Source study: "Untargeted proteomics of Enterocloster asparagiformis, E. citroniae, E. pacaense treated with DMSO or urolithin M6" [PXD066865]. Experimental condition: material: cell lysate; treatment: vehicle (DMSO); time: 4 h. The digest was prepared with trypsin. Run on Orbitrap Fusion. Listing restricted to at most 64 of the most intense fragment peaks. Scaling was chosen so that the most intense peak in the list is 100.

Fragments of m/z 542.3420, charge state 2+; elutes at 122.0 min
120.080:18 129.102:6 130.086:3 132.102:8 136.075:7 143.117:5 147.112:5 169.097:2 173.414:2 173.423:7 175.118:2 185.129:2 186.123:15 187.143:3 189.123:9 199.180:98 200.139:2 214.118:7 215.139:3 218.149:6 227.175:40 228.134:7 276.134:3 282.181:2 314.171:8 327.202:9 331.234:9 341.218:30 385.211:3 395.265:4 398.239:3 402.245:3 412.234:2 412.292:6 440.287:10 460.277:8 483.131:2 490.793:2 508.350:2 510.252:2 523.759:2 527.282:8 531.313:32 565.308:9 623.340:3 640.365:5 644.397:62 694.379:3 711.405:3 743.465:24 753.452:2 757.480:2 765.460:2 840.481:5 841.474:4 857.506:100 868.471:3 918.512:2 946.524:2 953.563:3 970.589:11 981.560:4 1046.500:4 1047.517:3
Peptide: LINVIAELAK (0.50); or LLNVLAELAK (0.50)
The sequence fits with Ile and with Leu.
Identified fragments (best match): y1-H2O at 129.102, y1-NH3 at 130.086, y1 at 147.112, int(IA) at 185.129, int(NV-CO) at 186.123, a2 at 199.180, y2-H2O at 200.139, int(NV) at 214.118, y2 at 218.149, b2 at 227.175, int(IN) at 228.134, int(IAE) at 314.171, int(INV) at 327.202, y3 at 331.234, b3 at 341.218, int(AELA) at 385.211, int(NVIA) at 398.239, a4 at 412.292, b4 at 440.287, y4 at 460.277, y5 at 531.313, y6 at 644.397, y7 at 743.465, b7 at 753.452, y8-NH3 at 840.481, y8 at 857.506, y9-NH3 at 953.563, y9 at 970.589